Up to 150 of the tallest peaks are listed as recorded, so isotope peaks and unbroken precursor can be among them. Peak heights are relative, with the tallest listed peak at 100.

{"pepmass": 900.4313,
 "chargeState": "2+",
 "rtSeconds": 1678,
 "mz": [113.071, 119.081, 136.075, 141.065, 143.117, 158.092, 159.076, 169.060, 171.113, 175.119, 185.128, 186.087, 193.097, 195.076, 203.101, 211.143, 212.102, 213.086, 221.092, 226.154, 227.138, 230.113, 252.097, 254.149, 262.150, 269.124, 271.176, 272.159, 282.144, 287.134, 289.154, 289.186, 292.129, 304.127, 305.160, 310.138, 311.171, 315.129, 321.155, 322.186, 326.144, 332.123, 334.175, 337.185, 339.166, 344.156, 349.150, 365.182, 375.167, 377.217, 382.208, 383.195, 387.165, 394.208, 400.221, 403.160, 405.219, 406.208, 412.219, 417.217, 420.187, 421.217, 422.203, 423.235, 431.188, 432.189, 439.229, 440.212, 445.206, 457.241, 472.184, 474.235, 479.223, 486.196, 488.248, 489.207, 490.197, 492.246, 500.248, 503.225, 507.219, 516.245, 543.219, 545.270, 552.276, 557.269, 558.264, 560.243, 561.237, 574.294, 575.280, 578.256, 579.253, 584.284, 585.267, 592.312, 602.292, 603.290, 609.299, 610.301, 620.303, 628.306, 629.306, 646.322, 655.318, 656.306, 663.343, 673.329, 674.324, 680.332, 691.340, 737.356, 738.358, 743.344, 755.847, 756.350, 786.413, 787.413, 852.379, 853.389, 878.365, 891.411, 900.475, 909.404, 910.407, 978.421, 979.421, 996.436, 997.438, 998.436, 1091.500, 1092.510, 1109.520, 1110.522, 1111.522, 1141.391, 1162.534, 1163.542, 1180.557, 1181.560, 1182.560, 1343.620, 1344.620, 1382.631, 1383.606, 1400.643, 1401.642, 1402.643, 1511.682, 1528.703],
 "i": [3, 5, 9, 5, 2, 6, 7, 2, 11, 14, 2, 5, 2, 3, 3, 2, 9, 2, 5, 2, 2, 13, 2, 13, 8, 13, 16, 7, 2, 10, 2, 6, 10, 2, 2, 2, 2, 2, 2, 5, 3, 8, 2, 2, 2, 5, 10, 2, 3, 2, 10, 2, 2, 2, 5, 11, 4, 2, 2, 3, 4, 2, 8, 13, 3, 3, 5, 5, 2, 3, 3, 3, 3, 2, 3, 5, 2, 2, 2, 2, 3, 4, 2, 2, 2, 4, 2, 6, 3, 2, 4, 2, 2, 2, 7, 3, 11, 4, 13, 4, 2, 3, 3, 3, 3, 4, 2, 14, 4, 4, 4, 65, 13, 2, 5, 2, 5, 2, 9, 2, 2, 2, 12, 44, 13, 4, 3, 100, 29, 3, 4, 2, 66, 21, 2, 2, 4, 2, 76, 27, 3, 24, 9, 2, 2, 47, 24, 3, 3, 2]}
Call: LGTQGYALSGDGAGETFR [0.99]
Chemical formula: C77H118N22O28
Theoretical neutral mass: 1798.8486 Da
Mass error: -0.3 ppm
Intensity explained: 78%
Bond coverage: 16 of 17
Identified fragments:
136.075 imm Y
141.065 internal-GT-H2O
143.117 a2
158.092 y1-NH3
159.076 internal-GT
171.113 b2
175.119 y1
185.128 internal-AL
186.087 internal-QG
193.097 internal-GY-CO
212.102 internal-TQ-H2O
221.092 internal-GY
230.113 internal-TQ
254.149 b3-H2O
269.124 internal-GTQ-H2O
272.159 b3
287.134 internal-GTQ
292.129 internal-GYA
305.160 y2-NH3
315.129 internal-GAGE
322.186 y2
344.156 internal-GTQG
349.150 internal-QGY
382.208 b4-H2O
383.195 b4-NH3
400.221 b4
406.208 y3-NH3
420.187 internal-QGYA
423.235 y3
439.229 b5-H2O
440.212 b5-NH3
457.241 b5
552.276 y4
592.312 a6
602.292 b6-H2O
603.290 b6-H2O M+1
609.299 y5
610.301 y5 M+1
620.303 b6
663.343 a7
673.329 b7-H2O
680.332 y6
691.340 b7
737.356 y7
738.358 y7 M+1
755.847 y15-H2O++
756.350 y15-H2O++ M+1
786.413 b8-H2O
787.413 b8-H2O M+1
852.379 y8
853.389 y8 M+1
909.404 y9
910.407 y9 M+1
978.421 y10-H2O
979.421 y10-H2O M+1
996.436 y10
997.438 y10 M+1
998.436 y10 M+2
1091.500 y11-H2O
1092.510 y11-H2O M+1
1109.520 y11
1110.522 y11 M+1
1111.522 y11 M+2
1180.557 y12
1181.560 y12 M+1
1182.560 y12 M+2
1343.620 y13
1344.620 y13 M+1
1382.631 y14-H2O
1383.606 y14-NH3
1400.643 y14
1401.642 y14 M+1
1402.643 y14 M+2
1511.682 y15-NH3
1528.703 y15

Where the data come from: Species: Homo sapiens. Recorded for this sample: material: urine; clinical group: healthy; extract: protein fraction (ultrafiltration retentate, digested); fraction: fraction 3-5; method: LC-MS/MS, Q Exactive. Fragmentation type: HCD.